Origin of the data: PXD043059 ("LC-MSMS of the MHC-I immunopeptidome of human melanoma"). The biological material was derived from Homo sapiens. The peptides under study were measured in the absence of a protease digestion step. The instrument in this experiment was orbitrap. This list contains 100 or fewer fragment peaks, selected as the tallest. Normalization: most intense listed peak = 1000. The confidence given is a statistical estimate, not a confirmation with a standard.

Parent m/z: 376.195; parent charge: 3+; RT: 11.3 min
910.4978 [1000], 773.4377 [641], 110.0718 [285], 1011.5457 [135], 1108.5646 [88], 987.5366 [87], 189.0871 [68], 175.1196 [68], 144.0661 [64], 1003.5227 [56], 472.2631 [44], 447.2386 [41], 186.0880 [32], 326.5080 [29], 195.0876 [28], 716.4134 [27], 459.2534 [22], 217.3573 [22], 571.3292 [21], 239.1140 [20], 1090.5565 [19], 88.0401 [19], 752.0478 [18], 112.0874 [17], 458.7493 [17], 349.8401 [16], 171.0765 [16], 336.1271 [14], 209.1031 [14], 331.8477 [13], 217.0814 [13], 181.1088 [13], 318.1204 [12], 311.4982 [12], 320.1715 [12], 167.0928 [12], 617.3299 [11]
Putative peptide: DTHGQVGTRR, probability 98%
PTMs: none
Molecular formula: C44H75N19O16
Share of listed intensity explained: 82%
Assigned peaks: a(1) 88.04, Imm-H 110.07, Imm-R-NH3 112.09, int HG-CO 167.09, y(1) 175.12, int GQ 186.09, a(2) 189.09, int HG 195.09, b(2) 217.08, int TH 239.11, b(3)-H2O 336.13, y(8)-NH3 2+ 447.24, y(4)-NH3 472.26, y(5)-NH3 571.33, y(6) 716.41, y(7) 773.44, y(8) 910.50, y(9) 1011.55